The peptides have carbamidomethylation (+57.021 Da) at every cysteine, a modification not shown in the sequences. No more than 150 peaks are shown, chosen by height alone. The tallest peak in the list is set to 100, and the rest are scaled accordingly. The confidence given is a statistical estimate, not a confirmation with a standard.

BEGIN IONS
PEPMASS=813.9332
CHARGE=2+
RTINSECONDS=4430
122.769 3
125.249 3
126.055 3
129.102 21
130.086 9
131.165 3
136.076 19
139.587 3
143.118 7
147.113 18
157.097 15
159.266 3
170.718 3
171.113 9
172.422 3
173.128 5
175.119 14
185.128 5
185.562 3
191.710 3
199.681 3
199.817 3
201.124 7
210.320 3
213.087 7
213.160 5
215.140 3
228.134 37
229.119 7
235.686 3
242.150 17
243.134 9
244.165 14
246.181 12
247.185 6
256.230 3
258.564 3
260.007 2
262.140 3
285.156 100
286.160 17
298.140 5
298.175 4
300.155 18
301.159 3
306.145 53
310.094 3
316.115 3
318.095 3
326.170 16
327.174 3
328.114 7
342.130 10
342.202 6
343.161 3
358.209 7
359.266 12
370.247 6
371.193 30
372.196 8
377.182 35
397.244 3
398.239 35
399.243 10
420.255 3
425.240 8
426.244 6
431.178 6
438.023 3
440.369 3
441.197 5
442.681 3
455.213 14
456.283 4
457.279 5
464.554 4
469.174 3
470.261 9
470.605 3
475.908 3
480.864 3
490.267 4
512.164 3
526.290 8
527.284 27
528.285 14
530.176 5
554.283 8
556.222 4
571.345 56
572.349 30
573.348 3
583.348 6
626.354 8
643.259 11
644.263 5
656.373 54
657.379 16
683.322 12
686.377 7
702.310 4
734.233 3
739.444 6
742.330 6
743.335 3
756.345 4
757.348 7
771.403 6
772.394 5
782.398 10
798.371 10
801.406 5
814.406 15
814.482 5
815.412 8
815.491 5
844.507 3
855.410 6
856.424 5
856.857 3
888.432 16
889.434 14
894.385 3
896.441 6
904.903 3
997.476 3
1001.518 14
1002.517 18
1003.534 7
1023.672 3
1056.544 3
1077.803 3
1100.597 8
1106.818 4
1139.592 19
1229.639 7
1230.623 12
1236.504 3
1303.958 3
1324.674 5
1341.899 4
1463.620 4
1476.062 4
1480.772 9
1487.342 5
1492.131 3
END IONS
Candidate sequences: {"(carb)-LAGLEVLSDDPDLVK": "secure, 99%"}
Molecular formula: C71H119N17O26 | Precursor error: +0.4 ppm | Matched intensity: 48% | Protein's organism: Homo sapiens | Measured neutral mass: 1625.852 Da | Stretches of unproven order: P11-D12
Peak assignments: 129.10: a1 | 130.09: y1-NH3 | 147.11: y1 | 157.10: b1 | 228.13: b2 | 242.15: int AGL | 246.18: y2 | 285.16: b3 | 286.16: b3 isotope | 300.16: int GLE | 301.16: int GLE isotope | 318.10: int SDD | 326.17: int PDL | 327.17: int PDL isotope | 328.11: int DDP | 342.20: int LEV | 359.27: y3 | 370.25: a4 | 371.19: int AGLE | 372.20: int AGLE isotope | 398.24: b4 | 399.24: b4 isotope | 425.24: int PDLV | 431.18: int LSDD | 441.20: int DPDL | 456.28: y4-H2O | 527.28: b5 | 528.29: b5 isotope | 571.35: y5 | 572.35: y5 isotope | 573.35: y5 2nd isotope | 626.35: b6 | 686.38: y6 | 739.44: b7 | 801.41: y7 | 888.43: y8 | 889.43: y8 isotope | 1001.52: y9 | 1100.60: y10 | 1229.64: y11 | 1480.77: b14

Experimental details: Sample source (organism): Homo sapiens. Experimental condition: clinical group: histologically normal; time: adult; material: monocytes; extract: basic reversed-phase peptide fractionation; method: basic reversed-phase fractionation, LTQ Orbitrap Elite; fraction: 09. Enzymatic digestion was performed using trypsin. Fragmented using HCD.